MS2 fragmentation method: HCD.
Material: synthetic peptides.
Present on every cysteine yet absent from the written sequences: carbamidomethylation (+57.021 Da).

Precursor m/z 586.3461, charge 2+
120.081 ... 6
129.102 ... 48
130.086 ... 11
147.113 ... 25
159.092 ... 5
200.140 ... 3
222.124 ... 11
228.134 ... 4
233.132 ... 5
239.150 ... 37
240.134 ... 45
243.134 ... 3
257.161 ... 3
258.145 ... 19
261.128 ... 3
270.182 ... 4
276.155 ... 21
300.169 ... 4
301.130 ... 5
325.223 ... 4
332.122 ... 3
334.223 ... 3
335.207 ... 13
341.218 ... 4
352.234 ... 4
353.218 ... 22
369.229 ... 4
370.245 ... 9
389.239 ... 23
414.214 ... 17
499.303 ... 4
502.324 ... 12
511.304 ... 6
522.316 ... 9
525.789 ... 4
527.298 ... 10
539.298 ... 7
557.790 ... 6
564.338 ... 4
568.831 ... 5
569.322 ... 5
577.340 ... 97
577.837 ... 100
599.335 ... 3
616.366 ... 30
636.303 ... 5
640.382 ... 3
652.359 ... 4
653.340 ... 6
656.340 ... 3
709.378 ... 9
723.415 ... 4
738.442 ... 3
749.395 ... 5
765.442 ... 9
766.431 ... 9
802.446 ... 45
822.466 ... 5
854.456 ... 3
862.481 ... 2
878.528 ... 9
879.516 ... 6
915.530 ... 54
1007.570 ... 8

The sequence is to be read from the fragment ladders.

In neutral form, the 2+ precursor at m/z 586.3461 has a mass of 1170.678 Da.

y fragments, read from the C-terminus, starting with one water and one proton (19.018):
y1 147.113: +128.095 = K
y2 276.155: +129.042 = E
y3 389.239: +113.084 = L/I
y4 502.324: +113.085 = L/I
y5 616.366: +114.042 = N
y6 802.446: +186.080 = W
y7 915.530: +113.084 = L/I
Last y ion to MH+: 256.15 = maybe K + Q; order not shown

b series, read from the N-terminus, beginning at a proton (1.007):
b2 257.161: +256.154 = maybe K + Q; order not shown
b3 370.245: +113.084 = L/I

Sequence with mass gaps: <256.154>LWNLLEK. Leu and Ile weigh the same, so both are written L.

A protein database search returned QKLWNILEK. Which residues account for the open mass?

256.154 Da is QK, whose residues add up to 256.154.
The peptide's calculated mass is 1170.676 Da.

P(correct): 99%
Assignments:
129.102  y1-H2O
130.086  y1-NH3
147.113  y1
159.092  imm. W
200.140  internal NI-CO
228.134  internal NI
239.150  b2-H2O
240.134  b2-NH3
243.134  internal LE
257.161  b2
258.145  y2-H2O
276.155  y2
300.169  internal LW
301.130  internal WN
341.218  internal NIL
352.234  b3-H2O
353.218  b3-NH3
370.245  b3
389.239  y3
414.214  internal LWN
502.324  y4
522.316  y8^2
527.298  internal LWNI
539.298  b4-NH3
577.340  prec-H2O^2
577.837  prec-NH3^2
599.335  y5-NH3
616.366  y5
652.359  b5-H2O
653.340  b5-NH3
765.442  b6-H2O
766.431  b6-NH3
802.446  y6
878.528  b7-H2O
879.516  b7-NH3
915.530  y7
1007.570  b8-H2O